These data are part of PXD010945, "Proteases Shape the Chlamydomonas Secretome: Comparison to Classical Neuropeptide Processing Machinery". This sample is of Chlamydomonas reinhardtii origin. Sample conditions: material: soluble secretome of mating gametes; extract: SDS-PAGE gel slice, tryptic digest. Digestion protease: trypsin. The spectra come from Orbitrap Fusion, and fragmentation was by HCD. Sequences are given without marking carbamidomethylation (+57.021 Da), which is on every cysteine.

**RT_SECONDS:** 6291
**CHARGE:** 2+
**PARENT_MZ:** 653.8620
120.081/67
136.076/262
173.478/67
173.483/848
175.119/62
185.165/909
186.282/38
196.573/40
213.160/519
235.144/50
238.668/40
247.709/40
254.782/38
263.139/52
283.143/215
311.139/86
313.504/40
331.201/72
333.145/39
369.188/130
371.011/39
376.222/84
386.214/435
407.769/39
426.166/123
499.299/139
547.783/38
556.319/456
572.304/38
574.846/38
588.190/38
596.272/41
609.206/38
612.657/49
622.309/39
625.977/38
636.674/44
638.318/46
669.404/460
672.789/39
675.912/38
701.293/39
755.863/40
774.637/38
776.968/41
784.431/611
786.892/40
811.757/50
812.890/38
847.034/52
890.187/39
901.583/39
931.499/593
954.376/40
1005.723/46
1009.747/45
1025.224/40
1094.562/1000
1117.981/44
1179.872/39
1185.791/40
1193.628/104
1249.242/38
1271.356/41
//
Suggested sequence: IVYFDLGLPNR - very high
Molecular formula: C62H95N15O16; Theoretical neutral mass: 1305.7081 Da; Error: +1.0 ppm; Bond coverage: 9 of 10; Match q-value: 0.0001; Organism: Chlamydomonas reinhardtii; Precursor neutral mass: 1305.709 Da
Ions assigned: {"120.081": "immonium F", "136.076": "immonium Y", "175.119": "y1", "185.165": "a2", "213.160": "b2", "235.144": "VY-CO internal", "263.139": "VY internal", "283.143": "YF-CO internal", "311.139": "YF internal", "369.188": "y3-NH3", "376.222": "b3", "386.214": "y3", "426.166": "YFD internal", "499.299": "y4", "547.783": "y9 2+", "556.319": "y5", "638.318": "b5", "669.404": "y6", "784.431": "y7", "931.499": "y8", "1094.562": "y9", "1193.628": "y10"}